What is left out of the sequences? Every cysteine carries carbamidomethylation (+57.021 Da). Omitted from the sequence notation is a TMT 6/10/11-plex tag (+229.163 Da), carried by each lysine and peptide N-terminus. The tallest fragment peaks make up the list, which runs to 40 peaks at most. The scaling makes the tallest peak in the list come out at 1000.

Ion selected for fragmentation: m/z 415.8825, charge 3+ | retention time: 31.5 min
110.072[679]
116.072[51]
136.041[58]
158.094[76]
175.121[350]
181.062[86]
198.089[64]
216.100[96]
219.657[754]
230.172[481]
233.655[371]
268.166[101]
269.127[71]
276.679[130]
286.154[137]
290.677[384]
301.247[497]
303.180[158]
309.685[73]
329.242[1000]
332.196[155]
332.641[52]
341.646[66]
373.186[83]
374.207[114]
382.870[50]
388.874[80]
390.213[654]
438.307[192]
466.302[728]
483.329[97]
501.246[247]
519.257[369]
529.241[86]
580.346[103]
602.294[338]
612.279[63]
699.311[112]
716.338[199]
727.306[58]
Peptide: VHNM[Oxidation]ESQR (99%)
Molecular formula: C47[13C]4H85N16[15N]O17S | Monoisotopic mass: 1244.6135 Da | Mass error: +9.8 ppm | Backbone bonds with an ion: 7 of 7 | Protein: SAF domain protein (Dhaf_3274, B8G2E2) | Location: 83-90 | Protein's organism: Desulfitobacterium hafniense | Precursor neutral mass: 1244.626 Da | Order not shown by the fragments: none
Assigned peaks:
329.242: b1
466.302: b2
110.072: imm. H
390.213: y3
301.247: a1
230.172: whole tag
290.677: b3++
233.655: b2++
519.257: y4
175.121: y1
602.294: y5-CH4SO
501.246: y4-H2O
716.338: y6-CH4SO
438.307: a2
303.180: y2
286.154: y2-NH3
580.346: b3
216.100: int SQ
373.186: y3-NH3
158.094: y1-NH3
198.089: int SQ-H2O

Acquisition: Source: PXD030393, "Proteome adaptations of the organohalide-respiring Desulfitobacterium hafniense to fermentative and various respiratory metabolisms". The sample comes from Desulfitobacterium hafniense DCB-2. Recorded for this sample: strain: DCB-2; material: cells; extract: OFF-Gel peptide fraction; fraction: 09. Enzymatic digestion was performed using trypsin. The fragmentation method was HCD, and the measurements were made on Orbitrap Fusion Lumos.